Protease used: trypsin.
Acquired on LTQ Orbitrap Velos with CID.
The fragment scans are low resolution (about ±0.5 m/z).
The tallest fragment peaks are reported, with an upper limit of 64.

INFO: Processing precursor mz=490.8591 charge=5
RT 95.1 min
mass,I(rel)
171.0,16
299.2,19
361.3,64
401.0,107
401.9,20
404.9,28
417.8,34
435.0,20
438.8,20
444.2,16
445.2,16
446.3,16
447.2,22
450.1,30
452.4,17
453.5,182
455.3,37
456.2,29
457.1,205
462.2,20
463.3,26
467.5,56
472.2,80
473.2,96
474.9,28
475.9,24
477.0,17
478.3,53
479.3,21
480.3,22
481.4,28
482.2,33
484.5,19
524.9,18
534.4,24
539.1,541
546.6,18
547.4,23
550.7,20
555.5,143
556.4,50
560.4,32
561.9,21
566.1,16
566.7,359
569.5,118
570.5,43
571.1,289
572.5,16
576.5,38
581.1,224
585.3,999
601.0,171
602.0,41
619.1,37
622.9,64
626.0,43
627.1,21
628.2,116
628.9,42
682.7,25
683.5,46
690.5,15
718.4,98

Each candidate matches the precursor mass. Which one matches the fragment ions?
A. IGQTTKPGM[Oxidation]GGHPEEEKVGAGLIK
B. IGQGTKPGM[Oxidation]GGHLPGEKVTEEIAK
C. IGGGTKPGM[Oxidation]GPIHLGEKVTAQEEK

Answer B: IGQGTKPGM[Oxidation]GGHLPGEKVTEEIAK. Number of matched b and y ions: 6 for A, 19 for B and 5 for C.

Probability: 95%
Ion assignments: 585.3 b6, 457.1 b5, 601.0 y11^2, 569.5 b12^2, 718.4 y21^3, 472.2 b10^2, 626.0 b13^2